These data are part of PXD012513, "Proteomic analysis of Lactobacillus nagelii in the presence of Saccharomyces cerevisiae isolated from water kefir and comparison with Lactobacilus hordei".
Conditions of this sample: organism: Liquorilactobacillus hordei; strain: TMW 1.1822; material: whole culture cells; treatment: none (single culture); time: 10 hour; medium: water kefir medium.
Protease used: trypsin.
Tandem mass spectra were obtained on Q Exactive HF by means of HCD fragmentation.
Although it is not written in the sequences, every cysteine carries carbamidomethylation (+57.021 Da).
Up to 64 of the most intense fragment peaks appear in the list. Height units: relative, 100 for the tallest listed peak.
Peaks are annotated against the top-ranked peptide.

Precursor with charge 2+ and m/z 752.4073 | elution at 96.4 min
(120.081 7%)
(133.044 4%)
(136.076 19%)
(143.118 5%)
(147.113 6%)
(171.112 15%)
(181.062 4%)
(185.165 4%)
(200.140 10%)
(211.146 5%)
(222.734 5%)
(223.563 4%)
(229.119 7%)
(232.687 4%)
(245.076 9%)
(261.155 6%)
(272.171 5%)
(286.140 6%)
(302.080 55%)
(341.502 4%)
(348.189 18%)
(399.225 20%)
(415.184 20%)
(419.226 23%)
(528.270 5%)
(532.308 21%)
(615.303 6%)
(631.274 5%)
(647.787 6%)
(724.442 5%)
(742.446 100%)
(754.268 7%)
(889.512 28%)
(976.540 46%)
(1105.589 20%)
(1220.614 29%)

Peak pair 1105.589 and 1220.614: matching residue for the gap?
A gap of 115.025 fits aspartate (D), residue mass 115.027.

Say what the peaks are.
[(147.113, "y1 +K"), (261.155, "y3 +GG"), (348.189, "y4 +S"), (419.226, "y5 +A"), (532.308, "y6 +I"), (742.446, "y8 +PI"), (889.512, "y9 +F"), (976.540, "y10 +S"), (1105.589, "y11 +E"), (1220.614, "y12 +D"), (171.112, "b2 +LG"), (399.225, "b4 +LD"), (528.270, "b5 +E"), (615.303, "b6 +S"), (724.442, "y8-H2O"), (143.118, "a2"), (211.146, "internal PI"), (229.119, "internal LD"), (245.076, "internal DE"), (286.140, "internal GLD"), (415.184, "internal GLDE"), (120.081, "Imm-F")]

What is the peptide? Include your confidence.
LGLDESFPIIASGGK - very high

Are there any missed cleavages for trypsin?
Zero missed sites.

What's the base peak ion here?
Assignment for m/z 742.446: y8, i.e. the last 8 residues (PIIASGGK), charge 1+.